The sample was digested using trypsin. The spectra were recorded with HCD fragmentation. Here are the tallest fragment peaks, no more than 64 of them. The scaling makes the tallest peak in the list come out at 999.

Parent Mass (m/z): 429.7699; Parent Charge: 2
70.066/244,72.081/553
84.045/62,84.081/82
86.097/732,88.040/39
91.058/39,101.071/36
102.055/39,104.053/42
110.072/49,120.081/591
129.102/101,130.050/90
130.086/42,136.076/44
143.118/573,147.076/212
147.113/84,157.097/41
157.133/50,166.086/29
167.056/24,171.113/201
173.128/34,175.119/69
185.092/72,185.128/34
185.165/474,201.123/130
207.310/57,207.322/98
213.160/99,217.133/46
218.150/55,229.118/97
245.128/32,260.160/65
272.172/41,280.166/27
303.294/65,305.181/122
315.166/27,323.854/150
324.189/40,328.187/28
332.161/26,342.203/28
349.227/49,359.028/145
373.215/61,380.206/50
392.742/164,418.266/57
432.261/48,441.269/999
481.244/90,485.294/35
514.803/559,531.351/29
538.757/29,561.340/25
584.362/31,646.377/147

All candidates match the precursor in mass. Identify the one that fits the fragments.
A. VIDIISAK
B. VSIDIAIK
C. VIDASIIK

Candidate A, VIDIISAK. The counts of b and y ions that match are 9 for A, 1 for B and 5 for C.

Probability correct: 99%
Fragment ions: V immonium 72.08; K-17 immonium 84.08; L/I immonium 86.10; D immonium 88.04; y_1-18 129.10; y_1-17 130.09; y_1 147.11; a_2 185.17; y_2-17 201.12; b_2 213.16; y_2 218.15; int. ID 229.12; y_3 305.18; b_3 328.19; int. IDI 342.20; y_4 418.27; b_4 441.27; y_5 531.35; y_6 646.38